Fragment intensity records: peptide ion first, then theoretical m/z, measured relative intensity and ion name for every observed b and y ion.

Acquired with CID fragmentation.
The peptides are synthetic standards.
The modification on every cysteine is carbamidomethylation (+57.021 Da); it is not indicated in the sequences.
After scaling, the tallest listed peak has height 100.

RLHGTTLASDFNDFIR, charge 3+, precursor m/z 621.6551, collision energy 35
[175.119, 1%] (y1)
[204.129, 2%] (b3^2+)
[270.192, 6%] (b2)
[283.164, 4%] (b5^2+)
[288.203, 9%] (y2)
[333.688, 13%] (b6^2+)
[390.230, 37%] (b7^2+)
[406.208, 10%] (y6^2+)
[407.251, 13%] (b3)
[425.748, 100%] (b8^2+)
[435.271, 10%] (y3)
[463.722, 2%] (y7^2+)
[464.273, 4%] (b4)
[469.264, 36%] (b9^2+)
[507.238, 19%] (y8^2+)
[526.778, 100%] (b10^2+)
[542.757, 33%] (y9^2+)
[550.298, 22%] (y4)
[565.320, 18%] (b5)
[599.299, 98%] (y10^2+)
[600.312, 73%] (b11^2+)
[649.822, 7%] (y11^2+)
[657.333, 36%] (b12^2+)
[664.341, 33%] (y5)
[666.368, 17%] (b6)
[700.346, 5%] (y12^2+)
[714.847, 8%] (b13^2+)
[728.857, 7%] (y13^2+)
[779.452, 22%] (b7)
[788.381, 29%] (b14^2+)
[797.386, 14%] (y14^2+)
[811.410, 45%] (y6)
[844.923, 45%] (b15^2+)
[850.489, 19%] (b8)
[853.928, 11%] (y15^2+)
[926.437, 29%] (y7)
[937.521, 3%] (b9)
[1013.469, 59%] (y8)
[1052.548, 5%] (b10)
[1084.506, 26%] (y9)
[1197.590, 2%] (y10)
[1199.617, 1%] (b11)
[1298.638, 1%] (y11)

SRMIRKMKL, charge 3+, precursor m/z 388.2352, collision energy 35
[132.102, 9%] (y1)
[188.094, 1%] (b3^2+)
[196.122, 1%] (y3^2+)
[244.140, 2%] (b2)
[260.170, 4%] (y4^2+)
[260.197, 4%] (y2)
[322.687, 11%] (b5^2+)
[338.220, 3%] (y5^2+)
[375.181, 4%] (b3)
[391.237, 1%] (y3)
[394.762, 2%] (y6^2+)
[452.254, 8%] (b7^2+)
[460.283, 12%] (y7^2+)
[488.265, 4%] (b4)
[516.302, 100%] (b8^2+)
[519.332, 1%] (y4)
[538.333, 1%] (y8^2+)
[644.366, 1%] (b5)
[675.433, 1%] (y5)
[788.518, 1%] (y6)
[903.502, 1%] (b7)
[919.558, 1%] (y7)

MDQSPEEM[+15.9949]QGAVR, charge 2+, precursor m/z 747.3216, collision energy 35
[247.075, 2%] (b2)
[274.187, 5%] (y2)
[339.174, 1%] (y6^2+)
[345.224, 3%] (y3)
[375.133, 8%] (b3)
[402.246, 11%] (y4)
[462.165, 23%] (b4)
[468.216, 1%] (y8^2+)
[516.743, 15%] (y9^2+)
[530.305, 8%] (y5)
[559.218, 1%] (b5)
[560.259, 3%] (y10^2+)
[624.288, 17%] (y11^2+)
[677.340, 12%] (y6)
[681.801, 6%] (y12^2+)
[688.261, 4%] (b6)
[806.383, 10%] (y7)
[817.303, 3%] (b7)
[935.425, 4%] (y8)
[964.339, 3%] (b8)
[1032.478, 100%] (y9)
[1092.397, 5%] (b9)
[1119.510, 29%] (y10)
[1149.419, 2%] (b10)
[1220.456, 5%] (b11)
[1247.568, 1%] (y11)
[1319.524, 9%] (b12)
[1362.595, 1%] (y12)

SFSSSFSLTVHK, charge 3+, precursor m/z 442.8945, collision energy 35
[147.113, 1%] (y1)
[235.108, 12%] (b2)
[242.648, 1%] (y4^2+)
[284.172, 1%] (y2)
[299.190, 1%] (y5^2+)
[322.140, 1%] (b3)
[342.706, 1%] (y6^2+)
[383.240, 1%] (y3)
[409.172, 1%] (b4)
[416.240, 1%] (y7^2+)
[459.756, 1%] (y8^2+)
[484.288, 1%] (y4)
[496.204, 1%] (b5)
[503.272, 2%] (y9^2+)
[546.788, 100%] (y10^2+)
[590.785, 1%] (b11^2+)
[597.372, 1%] (y5)
[620.322, 3%] (y11^2+)
[643.272, 1%] (b6)
[684.404, 1%] (y6)
[730.304, 1%] (b7)
[831.472, 1%] (y7)
[918.504, 1%] (y8)

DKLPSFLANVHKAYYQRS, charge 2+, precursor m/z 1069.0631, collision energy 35
[357.213, 1%] (b3)
[390.210, 1%] (y3)
[454.266, 1%] (b4)
[541.298, 1%] (b5)
[543.303, 1%] (b10^2+)
[553.273, 7%] (y4)
[576.301, 1%] (y9^2+)
[633.323, 1%] (y10^2+)
[668.841, 1%] (y11^2+)
[688.366, 2%] (b6)
[711.399, 1%] (b13^2+)
[716.336, 13%] (y5)
[725.383, 2%] (y12^2+)
[787.373, 24%] (y6)
[792.930, 1%] (b14^2+)
[798.918, 1%] (y13^2+)
[801.451, 2%] (b7)
[842.434, 3%] (y14^2+)
[872.488, 3%] (b8)
[874.462, 1%] (b15^2+)
[890.960, 100%] (y15^2+)
[915.468, 16%] (y7)
[938.491, 4%] (b16^2+)
[947.502, 26%] (y16^2+)
[986.531, 3%] (b9)
[1011.550, 63%] (y17^2+)
[1016.542, 27%] (b17^2+)
[1052.527, 25%] (y8)
[1085.599, 3%] (b10)
[1151.596, 8%] (y9)
[1222.658, 7%] (b11)
[1265.639, 14%] (y10)
[1336.676, 18%] (y11)
[1350.753, 8%] (b12)
[1421.790, 3%] (b13)
[1449.760, 8%] (y12)
[1584.853, 3%] (b14)
[1596.828, 2%] (y13)
[1683.860, 2%] (y14)
[1747.917, 1%] (b15)
[1780.913, 10%] (y15)
[1875.975, 1%] (b16)
[1893.997, 1%] (y16)

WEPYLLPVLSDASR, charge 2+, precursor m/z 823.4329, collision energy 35
[262.151, 1%] (y2)
[316.129, 4%] (b2)
[333.188, 1%] (y3)
[374.203, 5%] (y7^2+)
[413.182, 1%] (b3)
[422.730, 1%] (y8^2+)
[448.215, 1%] (y4)
[479.272, 1%] (y9^2+)
[535.247, 2%] (y5)
[576.245, 1%] (b4)
[617.346, 1%] (y11^2+)
[648.331, 2%] (y6)
[665.872, 100%] (y12^2+)
[689.329, 9%] (b5)
[730.393, 1%] (y13^2+)
[747.400, 1%] (y7)
[802.413, 26%] (b6)
[844.452, 54%] (y8)
[899.466, 1%] (b7)
[957.536, 17%] (y9)
[998.535, 1%] (b8)
[1070.620, 6%] (y10)
[1111.619, 1%] (b9)
[1198.651, 1%] (b10)
[1233.684, 2%] (y11)
[1313.678, 1%] (b11)
[1330.737, 21%] (y12)
[1384.715, 1%] (b12)
[1459.779, 1%] (y13)
[1471.747, 1%] (b13)

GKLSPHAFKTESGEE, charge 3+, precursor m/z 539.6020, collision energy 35
[186.124, 8%] (b2)
[242.150, 1%] (b5^2+)
[277.103, 1%] (y2)
[299.208, 4%] (b3)
[310.679, 19%] (b6^2+)
[334.124, 1%] (y3)
[346.198, 10%] (b7^2+)
[386.240, 4%] (b4)
[390.175, 1%] (y7^2+)
[419.732, 3%] (b8^2+)
[421.157, 3%] (y4)
[463.709, 1%] (y8^2+)
[483.293, 3%] (b5)
[483.780, 2%] (b9^2+)
[499.227, 3%] (y9^2+)
[534.303, 1%] (b10^2+)
[550.199, 1%] (y5)
[598.825, 6%] (b11^2+)
[616.283, 14%] (y11^2+)
[620.352, 8%] (b6)
[642.341, 12%] (b12^2+)
[651.247, 5%] (y6)
[659.799, 9%] (y12^2+)
[670.852, 6%] (b13^2+)
[691.389, 3%] (b7)
[716.341, 58%] (y13^2+)
[735.373, 100%] (b14^2+)
[779.342, 7%] (y7)
[780.389, 3%] (y14^2+)
[838.457, 4%] (b8)
[926.410, 10%] (y8)
[966.552, 1%] (b9)
[997.447, 13%] (y9)
[1067.600, 1%] (b10)
[1134.506, 1%] (y10)
[1196.642, 1%] (b11)
[1231.559, 1%] (y11)
[1283.674, 1%] (b12)

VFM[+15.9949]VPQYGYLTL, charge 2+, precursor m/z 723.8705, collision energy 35
[233.150, 7%] (y2)
[247.144, 1%] (b2)
[346.234, 6%] (y3)
[394.180, 31%] (b3)
[493.248, 56%] (b4)
[509.297, 2%] (y4)
[566.318, 22%] (y5)
[590.301, 4%] (b5)
[718.359, 1%] (b6)
[729.382, 1%] (y6)
[857.440, 2%] (y7)
[881.423, 40%] (b7)
[938.444, 4%] (b8)
[954.493, 100%] (y8)
[1053.562, 4%] (y9)
[1101.507, 14%] (b9)
[1200.597, 1%] (y10)
[1214.591, 22%] (b10)
[1315.639, 1%] (b11)

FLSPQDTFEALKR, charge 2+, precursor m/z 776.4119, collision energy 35
[261.160, 2%] (b2)
[303.214, 2%] (y2)
[348.192, 3%] (b3)
[382.227, 1%] (y6^2+)
[416.298, 2%] (y3)
[432.751, 1%] (y7^2+)
[445.245, 1%] (b4)
[487.335, 7%] (y4)
[490.264, 1%] (y8^2+)
[554.293, 4%] (y9^2+)
[573.303, 1%] (b5)
[602.820, 100%] (y10^2+)
[616.378, 5%] (y5)
[646.336, 85%] (y11^2+)
[688.330, 5%] (b6)
[689.356, 2%] (b12^2+)
[702.878, 2%] (y12^2+)
[763.446, 6%] (y6)
[789.378, 2%] (b7)
[864.494, 19%] (y7)
[936.446, 1%] (b8)
[979.521, 12%] (y8)
[1065.489, 2%] (b9)
[1107.579, 4%] (y9)
[1136.526, 1%] (b10)
[1204.632, 17%] (y10)
[1249.610, 2%] (b11)
[1291.664, 8%] (y11)
[1377.705, 2%] (b12)
[1404.748, 1%] (y12)

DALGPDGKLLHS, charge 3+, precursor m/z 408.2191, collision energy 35
[122.058, 1%] (y2^2+)
[187.071, 16%] (b2)
[235.142, 1%] (y4^2+)
[243.109, 1%] (y2)
[299.190, 1%] (y5^2+)
[300.155, 8%] (b3)
[327.700, 6%] (y6^2+)
[356.193, 2%] (y3)
[357.177, 2%] (b4)
[385.214, 1%] (y7^2+)
[433.740, 5%] (y8^2+)
[434.232, 3%] (b9^2+)
[454.230, 1%] (b5)
[462.251, 100%] (y9^2+)
[469.277, 1%] (y4)
[518.793, 83%] (y10^2+)
[554.311, 1%] (y11^2+)
[559.304, 4%] (b11^2+)
[569.257, 2%] (b6)
[597.372, 1%] (y5)
[626.278, 1%] (b7)
[654.393, 1%] (y6)
[754.373, 1%] (b8)
[769.420, 1%] (y7)
[867.457, 1%] (b9)
[980.541, 1%] (b10)

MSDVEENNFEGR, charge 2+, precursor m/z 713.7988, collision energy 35
[219.080, 2%] (b2)
[232.140, 11%] (y2)
[334.107, 19%] (b3)
[361.183, 17%] (y3)
[433.175, 15%] (b4)
[433.194, 15%] (y7^2+)
[497.715, 5%] (y8^2+)
[508.251, 33%] (y4)
[547.249, 2%] (y9^2+)
[562.218, 20%] (b5)
[604.763, 7%] (y10^2+)
[622.294, 22%] (y5)
[648.279, 12%] (y11^2+)
[691.260, 21%] (b6)
[736.337, 42%] (y6)
[805.303, 6%] (b7)
[865.380, 67%] (y7)
[919.346, 7%] (b8)
[994.422, 100%] (y8)
[1066.415, 8%] (b9)
[1093.491, 15%] (y9)
[1195.457, 13%] (b10)
[1208.518, 15%] (y10)
[1252.479, 1%] (b11)
[1295.550, 6%] (y11)

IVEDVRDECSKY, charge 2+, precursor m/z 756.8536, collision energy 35
[213.160, 2%] (b2)
[310.176, 15%] (y2)
[342.202, 6%] (b3)
[397.208, 11%] (y3)
[401.158, 3%] (y6^2+)
[414.217, 1%] (b7^2+)
[457.229, 21%] (b4)
[479.208, 1%] (y7^2+)
[528.743, 59%] (y8^2+)
[556.298, 8%] (b5)
[557.239, 29%] (y4)
[586.256, 29%] (y9^2+)
[602.269, 3%] (b10^2+)
[650.777, 53%] (y10^2+)
[666.317, 36%] (b11^2+)
[686.281, 34%] (y5)
[700.312, 46%] (y11^2+)
[712.399, 26%] (b6)
[801.308, 11%] (y6)
[827.426, 69%] (b7)
[956.468, 67%] (b8)
[957.409, 48%] (y7)
[1056.478, 56%] (y8)
[1116.499, 61%] (b9)
[1171.505, 16%] (y9)
[1203.531, 100%] (b10)
[1300.547, 34%] (y10)
[1331.626, 7%] (b11)
[1399.616, 2%] (y11)

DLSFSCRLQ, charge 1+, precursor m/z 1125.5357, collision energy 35
[316.150, 1%] (b3)
[416.262, 1%] (y3)
[463.219, 1%] (b4)
[550.251, 1%] (b5)
[576.292, 1%] (y4)
[663.324, 1%] (y5)
[710.281, 1%] (b6)
[810.393, 2%] (y6)
[866.383, 20%] (b7)
[897.425, 4%] (y7)
[979.467, 16%] (b8)
[1010.509, 100%] (y8)

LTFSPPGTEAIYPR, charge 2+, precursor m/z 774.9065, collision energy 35
[272.172, 3%] (y2)
[362.207, 1%] (b3)
[435.235, 12%] (y3)
[449.239, 8%] (b4)
[502.264, 2%] (y9^2+)
[546.292, 2%] (b5)
[548.319, 1%] (y4)
[550.790, 100%] (y10^2+)
[594.306, 10%] (y11^2+)
[619.356, 3%] (y5)
[643.345, 4%] (b6)
[667.841, 12%] (y12^2+)
[700.366, 1%] (b7)
[718.364, 2%] (y13^2+)
[748.399, 2%] (y6)
[801.414, 1%] (b8)
[849.446, 1%] (y7)
[906.468, 2%] (y8)
[930.457, 2%] (b9)
[1001.494, 1%] (b10)
[1003.521, 12%] (y9)
[1100.573, 47%] (y10)
[1114.578, 9%] (b11)
[1187.605, 9%] (y11)
[1277.641, 4%] (b12)
[1334.674, 3%] (y12)
[1374.694, 1%] (b13)
[1435.722, 1%] (y13)